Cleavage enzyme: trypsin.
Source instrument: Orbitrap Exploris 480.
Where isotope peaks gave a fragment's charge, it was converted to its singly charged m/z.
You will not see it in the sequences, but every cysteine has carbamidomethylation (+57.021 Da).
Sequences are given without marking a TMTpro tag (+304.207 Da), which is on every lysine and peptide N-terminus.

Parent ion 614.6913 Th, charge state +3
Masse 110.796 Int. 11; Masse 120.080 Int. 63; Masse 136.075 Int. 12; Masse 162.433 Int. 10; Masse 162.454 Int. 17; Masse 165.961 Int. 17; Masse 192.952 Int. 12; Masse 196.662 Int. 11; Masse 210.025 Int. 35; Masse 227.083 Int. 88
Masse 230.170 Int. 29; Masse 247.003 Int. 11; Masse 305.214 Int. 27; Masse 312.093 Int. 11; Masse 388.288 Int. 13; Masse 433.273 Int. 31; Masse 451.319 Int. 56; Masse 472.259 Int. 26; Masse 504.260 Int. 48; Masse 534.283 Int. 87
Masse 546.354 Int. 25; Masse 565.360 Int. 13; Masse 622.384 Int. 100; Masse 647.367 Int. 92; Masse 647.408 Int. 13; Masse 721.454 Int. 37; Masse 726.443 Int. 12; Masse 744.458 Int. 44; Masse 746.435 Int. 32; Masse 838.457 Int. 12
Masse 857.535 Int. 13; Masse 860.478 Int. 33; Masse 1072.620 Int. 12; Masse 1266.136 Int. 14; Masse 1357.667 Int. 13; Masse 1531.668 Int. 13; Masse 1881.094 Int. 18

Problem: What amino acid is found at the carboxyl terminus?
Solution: K = lysine.

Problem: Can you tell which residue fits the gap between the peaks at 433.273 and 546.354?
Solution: Difference 113.081, in line with leucine or isoleucine (L/I) (residue mass 113.084).

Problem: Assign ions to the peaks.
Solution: 451.32: y1, 565.36: y2, 838.46: y5, 433.27: b1, 546.35: b2, 744.46: b4, 857.54: b5, 726.44: b4-18, 120.08: F immonium, 305.21: intact tag

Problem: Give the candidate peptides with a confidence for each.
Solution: QLPTIFGESNK - 98%
Looks chimeric with: NDIVNM[+15.9949]LVGNK [z=3] - 534.28: b2, 622.38: y3, 647.37: b3, 721.45: y4, 746.44: b4, 860.48: b5